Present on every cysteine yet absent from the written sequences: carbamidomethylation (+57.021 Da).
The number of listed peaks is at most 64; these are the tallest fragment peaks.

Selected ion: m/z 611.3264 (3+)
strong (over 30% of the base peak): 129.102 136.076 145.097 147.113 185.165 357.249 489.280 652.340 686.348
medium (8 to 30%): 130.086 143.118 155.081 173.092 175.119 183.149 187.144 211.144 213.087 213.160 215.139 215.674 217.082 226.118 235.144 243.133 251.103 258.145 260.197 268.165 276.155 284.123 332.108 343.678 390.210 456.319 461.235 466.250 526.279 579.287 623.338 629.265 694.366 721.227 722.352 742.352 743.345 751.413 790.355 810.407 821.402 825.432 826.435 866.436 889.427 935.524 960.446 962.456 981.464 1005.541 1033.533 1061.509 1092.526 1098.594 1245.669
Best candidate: ATIETAFYENHVVPLK
Certainty: 99%
Modified residues: none; Elemental formula: C85H130N20O25; Theoretical neutral mass: 1830.9516 Da; Matched intensity: 34%; Cleavages seen: 8 of 15; Protein match: phosphoenolpyruvate carboxykinase (ATP) (IGS65_001645, A0AAX1K3W5); Residues: 24-39; Protein's organism: Streptococcus mutans; Neutral mass: 1830.957 Da; Residues the ladder does not order: A1-T2, I3-A6, E9-V12
Ion assignments: 129.102: y1-H2O, 130.086: y1-NH3, 136.076: immonium Y, 145.097: a2, 147.113: y1, 155.081: b2-H2O, 173.092: b2, 260.197: y2, 268.165: b3-H2O, 357.249: y3, 456.319: y4, 623.338: y10++, 935.524: y8, 1098.594: y9, 1245.669: y10

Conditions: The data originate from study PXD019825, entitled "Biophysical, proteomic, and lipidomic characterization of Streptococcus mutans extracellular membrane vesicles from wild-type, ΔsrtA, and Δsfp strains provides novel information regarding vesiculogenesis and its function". Organism: Streptococcus mutans serotype C. Sample conditions: material: cytoplasmic membrane; medium: Terleckyj defined medium; genotype: srtA deletion. Protease used: trypsin. Tandem mass spectra were obtained on Q Exactive HF.